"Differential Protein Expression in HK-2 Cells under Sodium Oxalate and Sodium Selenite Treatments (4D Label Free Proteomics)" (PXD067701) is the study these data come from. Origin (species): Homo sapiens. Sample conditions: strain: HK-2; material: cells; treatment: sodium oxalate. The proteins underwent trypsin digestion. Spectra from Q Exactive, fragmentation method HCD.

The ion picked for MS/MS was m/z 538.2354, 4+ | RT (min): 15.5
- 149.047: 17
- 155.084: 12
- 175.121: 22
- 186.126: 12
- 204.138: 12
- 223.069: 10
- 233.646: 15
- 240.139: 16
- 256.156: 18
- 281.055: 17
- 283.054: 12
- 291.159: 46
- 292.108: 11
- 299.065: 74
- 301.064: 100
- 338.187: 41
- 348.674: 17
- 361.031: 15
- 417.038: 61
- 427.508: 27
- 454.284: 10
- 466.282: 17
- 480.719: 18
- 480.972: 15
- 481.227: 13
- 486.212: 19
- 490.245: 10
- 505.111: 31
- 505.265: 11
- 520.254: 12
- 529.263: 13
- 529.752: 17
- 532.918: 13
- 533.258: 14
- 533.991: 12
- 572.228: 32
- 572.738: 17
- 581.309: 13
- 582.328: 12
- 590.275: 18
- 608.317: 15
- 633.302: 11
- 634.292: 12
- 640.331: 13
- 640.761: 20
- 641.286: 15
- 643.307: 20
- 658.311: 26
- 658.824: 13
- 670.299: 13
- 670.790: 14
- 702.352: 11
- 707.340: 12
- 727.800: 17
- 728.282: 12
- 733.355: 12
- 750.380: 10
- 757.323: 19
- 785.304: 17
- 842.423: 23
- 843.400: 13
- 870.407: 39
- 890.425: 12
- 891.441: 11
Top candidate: DDDRTPGLHGDC(cam)DDDKYR
Estimated probability: 90%
Formula: C85H128N28O36S
Monoisotopic mass: 2148.8767 Da
Bonds covered: 9 of 17
Order not shown by the fragments: D3-G7, G10-D13
Identified fragments:
- 149.047: 17 ?
- 155.084: 12 ?
- 175.121: 22 y1
- 186.126: 12 ?
- 204.138: 12 ?
- 223.069: 10 ?
- 233.646: 15 y3++
- 240.139: 16 ?
- 256.156: 18 ?
- 281.055: 17 ?
- 283.054: 12 ?
- 291.159: 46 y4++
- 292.108: 11 ?
- 299.065: 74 ?
- 301.064: 100 ?
- 338.187: 41 y2
- 348.674: 17 y5++
- 361.031: 15 ?
- 417.038: 61 ?
- 427.508: 27 y10+++
- 454.284: 10 ?
- 466.282: 17 y3
- 480.719: 18 y16++++
- 480.972: 15 y16++++ isotope
- 481.227: 13 y16++++ 2nd isotope
- 486.212: 19 ?
- 490.245: 10 ?
- 505.111: 31 ?
- 505.265: 11 ?
- 520.254: 12 ?
- 529.263: 13 ?
- 529.752: 17 ?
- 532.918: 13 ?
- 533.258: 14 ?
- 533.991: 12 ?
- 572.228: 32 y9++
- 572.738: 17 ?
- 581.309: 13 y4
- 582.328: 12 ?
- 590.275: 18 ?
- 608.317: 15 ?
- 633.302: 11 ?
- 634.292: 12 ?
- 640.331: 13 ?
- 640.761: 20 y10++
- 641.286: 15 ?
- 643.307: 20 ?
- 658.311: 26 ?
- 658.824: 13 ?
- 670.299: 13 ?
- 670.790: 14 ?
- 702.352: 11 ?
- 707.340: 12 ?
- 727.800: 17 b13++
- 728.282: 12 ?
- 733.355: 12 ?
- 750.380: 10 ?
- 757.323: 19 b7
- 785.304: 17 b14++
- 842.423: 23 ?
- 843.400: 13 ?
- 870.407: 39 b8
- 890.425: 12 ?
- 891.441: 11 ?